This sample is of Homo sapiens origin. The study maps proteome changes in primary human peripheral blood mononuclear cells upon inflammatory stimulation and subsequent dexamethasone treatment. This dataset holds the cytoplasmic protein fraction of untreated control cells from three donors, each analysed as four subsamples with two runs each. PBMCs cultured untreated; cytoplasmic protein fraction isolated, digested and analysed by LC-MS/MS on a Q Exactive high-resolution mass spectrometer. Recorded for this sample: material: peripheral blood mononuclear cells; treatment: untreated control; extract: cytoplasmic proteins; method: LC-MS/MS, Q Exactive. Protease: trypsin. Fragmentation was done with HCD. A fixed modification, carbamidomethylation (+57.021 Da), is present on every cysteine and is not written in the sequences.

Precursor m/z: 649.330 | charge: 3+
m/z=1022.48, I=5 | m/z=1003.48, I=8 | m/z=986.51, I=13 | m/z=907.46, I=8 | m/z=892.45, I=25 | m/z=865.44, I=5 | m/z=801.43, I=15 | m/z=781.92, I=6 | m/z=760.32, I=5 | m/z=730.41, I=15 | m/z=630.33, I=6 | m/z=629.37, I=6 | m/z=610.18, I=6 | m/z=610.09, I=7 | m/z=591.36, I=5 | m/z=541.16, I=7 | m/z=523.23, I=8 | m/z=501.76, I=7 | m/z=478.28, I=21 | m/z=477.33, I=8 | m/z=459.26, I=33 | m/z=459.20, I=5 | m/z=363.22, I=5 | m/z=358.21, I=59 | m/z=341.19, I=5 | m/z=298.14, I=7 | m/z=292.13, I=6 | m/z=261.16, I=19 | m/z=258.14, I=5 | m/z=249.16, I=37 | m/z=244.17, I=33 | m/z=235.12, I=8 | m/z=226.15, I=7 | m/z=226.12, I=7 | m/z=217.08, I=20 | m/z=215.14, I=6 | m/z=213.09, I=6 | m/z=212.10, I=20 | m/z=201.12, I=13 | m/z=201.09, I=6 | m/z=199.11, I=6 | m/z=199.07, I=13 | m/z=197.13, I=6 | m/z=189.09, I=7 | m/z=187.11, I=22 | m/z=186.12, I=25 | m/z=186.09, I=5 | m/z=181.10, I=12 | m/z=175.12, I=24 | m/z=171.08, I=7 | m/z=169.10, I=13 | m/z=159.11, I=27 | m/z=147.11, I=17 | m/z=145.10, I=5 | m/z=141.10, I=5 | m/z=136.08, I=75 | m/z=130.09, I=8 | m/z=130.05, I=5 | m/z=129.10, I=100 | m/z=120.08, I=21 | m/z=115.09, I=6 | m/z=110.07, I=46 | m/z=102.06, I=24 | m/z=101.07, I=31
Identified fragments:
| m/z | ion |
|---|---|
| 147.11 | y1 |
| 261.16 | y2 |
| 358.21 | y3 |
| 459.26 | y4 |
| 629.37 | y6 |
| 730.41 | y7 |
| 187.11 | b2 |
| 129.10 | y1-H2O |
| 130.09 | y1-NH3 |
| 341.19 | y3-NH3 |
| 169.10 | b2-H2O |
| 298.14 | b3-H2O |
| 159.11 | a2 |
| 102.06 | immonium E |
Best hit: VSESEGKLEGQ(+0.98)ATAVTPNK
ID confidence: moderate, 75%
Also possible: VSESEGKLEGQATAVTPNK with an M+1 precursor (very weak, 15%)
Deamidation and a 13C precursor both add about 1 Da.
Source protein: Oxysterol-binding protein-related protein 11 (OSBPL11, Q9BXB4)